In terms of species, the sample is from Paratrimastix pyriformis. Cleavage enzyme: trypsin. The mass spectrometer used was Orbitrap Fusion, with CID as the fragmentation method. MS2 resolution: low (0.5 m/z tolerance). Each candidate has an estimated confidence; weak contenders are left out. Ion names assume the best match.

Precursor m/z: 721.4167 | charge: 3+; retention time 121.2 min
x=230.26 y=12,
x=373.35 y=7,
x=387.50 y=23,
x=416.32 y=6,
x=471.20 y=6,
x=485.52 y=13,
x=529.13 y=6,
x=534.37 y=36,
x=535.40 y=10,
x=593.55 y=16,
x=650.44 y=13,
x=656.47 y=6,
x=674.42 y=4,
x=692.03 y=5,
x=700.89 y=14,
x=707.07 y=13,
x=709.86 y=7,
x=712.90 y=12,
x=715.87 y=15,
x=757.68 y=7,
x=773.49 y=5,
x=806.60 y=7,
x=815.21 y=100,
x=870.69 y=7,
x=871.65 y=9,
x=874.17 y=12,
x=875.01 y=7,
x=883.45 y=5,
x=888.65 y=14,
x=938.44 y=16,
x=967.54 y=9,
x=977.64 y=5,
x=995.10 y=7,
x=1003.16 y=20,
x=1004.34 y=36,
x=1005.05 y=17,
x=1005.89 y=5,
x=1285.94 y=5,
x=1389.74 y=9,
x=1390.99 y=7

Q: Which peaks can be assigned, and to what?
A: 387.50 (b2^2 or y3), 416.32 (b1), 485.52 (b4^2), 529.13 (b5^2), 534.37 (y4), 535.40 (y4 isotope), 593.55 (b6^2), 650.44 (b7^2), 692.03 (b8-H2O^2), 700.89 (b8^2), 715.87 (p-H2O^3), 757.68 (b9^2), 773.49 (b2), 815.21 (b10^2), 870.69 (b3), 874.17 (y13^2), 888.65 (b11^2), 938.44 (b12^2), 977.64 (y8), 1389.74 (y12)

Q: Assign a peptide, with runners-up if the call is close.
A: (+229.16)-WK(+229.16)PVSENTIDFVLR
Assignment confidence: 99%

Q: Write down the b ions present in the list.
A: b1, b2, b3, b4, b5, b6, b7, b8, b9, b10, b11 and b12.

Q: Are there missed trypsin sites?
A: The peptide contains none.